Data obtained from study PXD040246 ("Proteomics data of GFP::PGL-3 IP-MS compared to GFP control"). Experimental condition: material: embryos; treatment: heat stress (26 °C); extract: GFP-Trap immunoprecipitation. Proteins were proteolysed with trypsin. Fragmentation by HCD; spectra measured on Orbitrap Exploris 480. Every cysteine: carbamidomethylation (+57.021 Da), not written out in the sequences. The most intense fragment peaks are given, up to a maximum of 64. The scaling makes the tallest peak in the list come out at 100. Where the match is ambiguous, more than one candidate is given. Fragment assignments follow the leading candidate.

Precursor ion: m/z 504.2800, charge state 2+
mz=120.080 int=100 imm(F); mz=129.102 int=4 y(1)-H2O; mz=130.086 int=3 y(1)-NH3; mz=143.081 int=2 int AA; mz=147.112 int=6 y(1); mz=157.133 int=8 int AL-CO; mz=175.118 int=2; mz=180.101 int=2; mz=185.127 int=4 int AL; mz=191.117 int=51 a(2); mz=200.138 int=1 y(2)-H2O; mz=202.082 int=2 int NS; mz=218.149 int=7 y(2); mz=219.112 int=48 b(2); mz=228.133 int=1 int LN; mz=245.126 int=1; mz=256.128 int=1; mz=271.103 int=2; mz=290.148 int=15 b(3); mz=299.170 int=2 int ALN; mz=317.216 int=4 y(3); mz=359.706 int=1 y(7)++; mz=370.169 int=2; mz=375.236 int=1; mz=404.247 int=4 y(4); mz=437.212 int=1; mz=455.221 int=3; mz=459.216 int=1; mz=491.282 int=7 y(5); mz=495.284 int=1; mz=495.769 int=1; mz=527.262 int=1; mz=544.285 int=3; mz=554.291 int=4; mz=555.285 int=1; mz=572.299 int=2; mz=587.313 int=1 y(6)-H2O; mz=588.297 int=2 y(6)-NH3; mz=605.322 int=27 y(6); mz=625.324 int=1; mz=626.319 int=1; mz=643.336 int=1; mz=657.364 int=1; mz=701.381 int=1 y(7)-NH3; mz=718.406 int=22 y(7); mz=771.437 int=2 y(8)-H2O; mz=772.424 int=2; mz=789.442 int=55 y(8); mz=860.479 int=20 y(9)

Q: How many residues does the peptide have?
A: 10 residues long.

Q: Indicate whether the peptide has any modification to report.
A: No modification to report.

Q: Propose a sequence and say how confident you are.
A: FAALNSSVAK (confidence 99%)

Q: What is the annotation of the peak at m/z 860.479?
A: Ion y(9) is the peak at m/z 860.479: the last 9 residues (AALNSSVAK), charge 1+.

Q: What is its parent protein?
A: Protein meg-1 (meg-1, Q21126), residues 456 to 465.